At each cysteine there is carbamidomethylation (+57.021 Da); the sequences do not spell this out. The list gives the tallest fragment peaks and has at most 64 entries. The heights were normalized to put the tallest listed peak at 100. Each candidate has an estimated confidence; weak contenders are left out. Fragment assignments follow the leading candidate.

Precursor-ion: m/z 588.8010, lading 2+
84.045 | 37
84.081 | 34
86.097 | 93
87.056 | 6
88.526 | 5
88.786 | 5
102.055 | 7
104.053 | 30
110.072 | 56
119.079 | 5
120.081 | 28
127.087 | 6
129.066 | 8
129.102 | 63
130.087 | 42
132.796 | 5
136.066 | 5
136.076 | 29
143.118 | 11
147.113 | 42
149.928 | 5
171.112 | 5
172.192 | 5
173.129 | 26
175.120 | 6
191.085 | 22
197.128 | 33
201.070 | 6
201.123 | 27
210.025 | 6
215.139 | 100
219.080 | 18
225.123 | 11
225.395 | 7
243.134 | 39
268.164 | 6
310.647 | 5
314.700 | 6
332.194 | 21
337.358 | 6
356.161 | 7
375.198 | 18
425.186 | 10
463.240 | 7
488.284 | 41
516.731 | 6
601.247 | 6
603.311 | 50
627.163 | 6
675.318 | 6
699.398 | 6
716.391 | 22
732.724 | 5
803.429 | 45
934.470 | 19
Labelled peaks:
mz,ion
147.113,y1
332.194,y3
488.284,y5
603.311,y6
716.391,y7
803.429,y8
934.470,y9
243.134,b2
129.102,y1-H2O
130.087,y1-NH3
225.123,b2-H2O
356.161,b3-H2O
102.055,a1
215.139,a2
173.129,internal SL-CO
191.085,internal MS-CO
201.070,internal MS-H2O
201.123,internal SL
219.080,internal MS
84.045,imm(E-H2O)
84.081,imm(K-NH3)
86.097,imm(L/I)
104.053,imm(M)
Proposed sequence: ELMSLDGVGQK
Chance of being right: 0.99
Could also be: -
Chemical formula: C49H85N13O18S; Calculated monoisotopic mass: 1175.5856 Da; Error: +1.5 ppm; Share of listed intensity explained: 71%; Backbone bonds with an ion: 7 of 10; Source protein: Endonuclease III (nth, A0AAN1K0L1); Protein's organism: Helicobacter pylori; Observed mass: 1175.587 Da

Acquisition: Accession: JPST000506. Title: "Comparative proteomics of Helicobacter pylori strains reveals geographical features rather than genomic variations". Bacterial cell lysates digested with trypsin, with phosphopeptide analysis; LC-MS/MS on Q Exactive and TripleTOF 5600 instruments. Sample details: organism: Helicobacter pylori. Digestion was done with trypsin.